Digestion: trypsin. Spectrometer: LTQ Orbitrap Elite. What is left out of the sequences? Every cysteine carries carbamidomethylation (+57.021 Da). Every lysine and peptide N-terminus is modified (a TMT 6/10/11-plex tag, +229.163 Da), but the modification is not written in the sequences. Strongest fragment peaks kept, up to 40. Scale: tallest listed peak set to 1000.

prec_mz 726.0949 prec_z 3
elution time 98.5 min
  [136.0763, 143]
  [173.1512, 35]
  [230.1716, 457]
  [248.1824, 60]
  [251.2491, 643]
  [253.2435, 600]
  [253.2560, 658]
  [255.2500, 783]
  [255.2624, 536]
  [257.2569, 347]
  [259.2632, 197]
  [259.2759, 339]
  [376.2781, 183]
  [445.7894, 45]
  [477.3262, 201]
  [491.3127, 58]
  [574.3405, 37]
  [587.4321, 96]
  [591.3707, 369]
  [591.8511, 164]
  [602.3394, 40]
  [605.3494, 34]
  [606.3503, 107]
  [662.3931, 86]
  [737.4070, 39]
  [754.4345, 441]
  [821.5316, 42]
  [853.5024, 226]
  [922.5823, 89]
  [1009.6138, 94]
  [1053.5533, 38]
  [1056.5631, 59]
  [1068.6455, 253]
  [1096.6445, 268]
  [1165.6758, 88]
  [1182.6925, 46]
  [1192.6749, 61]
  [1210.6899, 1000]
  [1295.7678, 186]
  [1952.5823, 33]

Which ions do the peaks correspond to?
136.0763 (imm(Y)) | 230.1716 (whole tag) | 376.2781 (y1) | 477.3262 (y2) | 574.3405 (y3-NH3) | 587.4321 (b1) | 591.3707 (y3) | 662.3931 (b8(2+)) | 737.4070 (y4-NH3) | 754.4345 (y4) | 821.5316 (b3) | 853.5024 (y5) | 922.5823 (b4) | 1009.6138 (b5) | 1068.6455 (a6) | 1096.6445 (b6) | 1182.6925 (a7) | 1192.6749 (b7-H2O) | 1210.6899 (b7)

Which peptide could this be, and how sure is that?
KFSTSSNIVYNTK 99%